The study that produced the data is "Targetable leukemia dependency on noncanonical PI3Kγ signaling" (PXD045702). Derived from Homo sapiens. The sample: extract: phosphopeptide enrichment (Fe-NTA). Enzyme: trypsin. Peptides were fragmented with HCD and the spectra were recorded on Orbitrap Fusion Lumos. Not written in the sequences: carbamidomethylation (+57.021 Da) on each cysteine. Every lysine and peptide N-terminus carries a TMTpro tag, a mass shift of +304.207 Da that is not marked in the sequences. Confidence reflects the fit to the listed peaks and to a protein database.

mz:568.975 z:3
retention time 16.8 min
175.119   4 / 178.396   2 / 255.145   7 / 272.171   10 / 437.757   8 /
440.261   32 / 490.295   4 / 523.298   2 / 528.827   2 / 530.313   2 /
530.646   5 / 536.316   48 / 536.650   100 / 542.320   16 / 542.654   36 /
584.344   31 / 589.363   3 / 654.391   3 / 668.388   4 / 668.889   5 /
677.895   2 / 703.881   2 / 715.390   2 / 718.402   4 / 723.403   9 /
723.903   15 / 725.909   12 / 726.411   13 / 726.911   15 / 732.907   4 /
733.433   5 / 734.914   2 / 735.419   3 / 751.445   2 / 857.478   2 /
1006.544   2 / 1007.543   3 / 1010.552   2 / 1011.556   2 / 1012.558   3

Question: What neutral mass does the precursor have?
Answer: The m/z less the proton mass (1.00728), all multiplied by 3, is 1703.903 Da.

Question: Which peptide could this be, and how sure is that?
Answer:
1. GGAVERPLT[Phospho]PAPR [very high, 99%]

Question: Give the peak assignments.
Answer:
175.119  y1+
272.171  y2+
440.261  y4+
490.295  b3+
589.363  b4+
718.402  b5+
437.757  b6++
255.145  y2-NH3+
523.298  y5-H3PO4+
733.433  y7-H3PO4+
857.478  b6-NH3+
584.344  b9-H3PO4++
668.388  b11-H3PO4++
536.316  parent-H3PO4+++
668.889  b11-H3PO4++ isotope

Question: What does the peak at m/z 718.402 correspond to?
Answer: The peak at m/z 718.402 is assigned to b5+, which represents the first 5 residues (GGAVE), charge 1+.

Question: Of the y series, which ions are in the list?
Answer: y1, y2 and y4.

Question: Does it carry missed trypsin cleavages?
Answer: None were missed.

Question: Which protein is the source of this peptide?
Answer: Trinucleotide repeat-containing gene 18 protein (TNRC18, O15417), residues 2138 to 2150.